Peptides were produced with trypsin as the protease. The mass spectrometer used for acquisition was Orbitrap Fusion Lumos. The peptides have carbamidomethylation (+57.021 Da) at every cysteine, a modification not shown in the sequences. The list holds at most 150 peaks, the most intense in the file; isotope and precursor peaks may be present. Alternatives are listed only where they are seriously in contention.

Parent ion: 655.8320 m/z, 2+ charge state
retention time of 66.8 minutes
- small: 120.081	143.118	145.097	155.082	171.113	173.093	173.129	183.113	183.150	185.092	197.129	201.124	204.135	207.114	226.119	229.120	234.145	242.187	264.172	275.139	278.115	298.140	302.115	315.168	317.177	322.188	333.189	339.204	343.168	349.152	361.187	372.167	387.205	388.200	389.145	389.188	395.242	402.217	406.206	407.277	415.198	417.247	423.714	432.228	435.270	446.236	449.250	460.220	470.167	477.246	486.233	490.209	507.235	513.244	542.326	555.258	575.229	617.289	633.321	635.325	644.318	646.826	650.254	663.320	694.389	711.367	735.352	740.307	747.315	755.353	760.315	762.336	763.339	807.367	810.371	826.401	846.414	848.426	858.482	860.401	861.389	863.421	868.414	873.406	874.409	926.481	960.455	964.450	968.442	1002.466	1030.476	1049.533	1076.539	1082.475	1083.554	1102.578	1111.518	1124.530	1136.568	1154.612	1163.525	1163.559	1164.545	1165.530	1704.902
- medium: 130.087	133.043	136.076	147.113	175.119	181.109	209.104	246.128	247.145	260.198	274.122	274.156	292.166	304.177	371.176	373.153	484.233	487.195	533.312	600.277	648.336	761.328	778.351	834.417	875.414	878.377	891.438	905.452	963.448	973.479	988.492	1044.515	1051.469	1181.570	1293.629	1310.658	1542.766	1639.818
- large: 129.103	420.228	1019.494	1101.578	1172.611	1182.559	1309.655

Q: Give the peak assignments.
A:
147.11	y(1)
260.20	y(2)
420.23	y(3)
533.31	y(4)
648.34	y(5)
834.42	y(6)
905.45	y(7)
1019.49	y(8)
1182.56	y(9)
292.17	b(2)
406.21	b(3)
477.25	b(4)
663.32	b(5)
778.35	b(6)
891.44	b(7)
1051.47	b(8)
1164.55	b(9)
129.10	y(1)-H2O
130.09	y(1)-NH3
242.19	y(2)-H2O
402.22	y(3)-H2O
1002.47	y(8)-NH3
1165.53	y(9)-NH3
274.16	b(2)-H2O
275.14	b(2)-NH3
388.20	b(3)-H2O
389.19	b(3)-NH3
460.22	b(4)-NH3
761.33	b(6)-NH3
264.17	a(2)
449.25	a(4)
635.33	a(5)
646.83	precursor-H2O 2+
1310.66	precursor
349.15	internal YNA
372.17	internal NAW
373.15	internal AWD
387.21	internal ICL
415.20	internal WDI
486.23	internal AWDI
487.20	internal NAWD
575.23	internal WDIC
133.04	immonium C(cam)
136.08	immonium Y
762.34	b(6)-NH3 13C
763.34	b(6)-NH3 13C2

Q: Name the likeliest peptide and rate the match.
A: {"KYNAWDICLK": 0.99}

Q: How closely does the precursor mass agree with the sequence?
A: Error in ppm: +0.4 (calculated m/z 655.8317).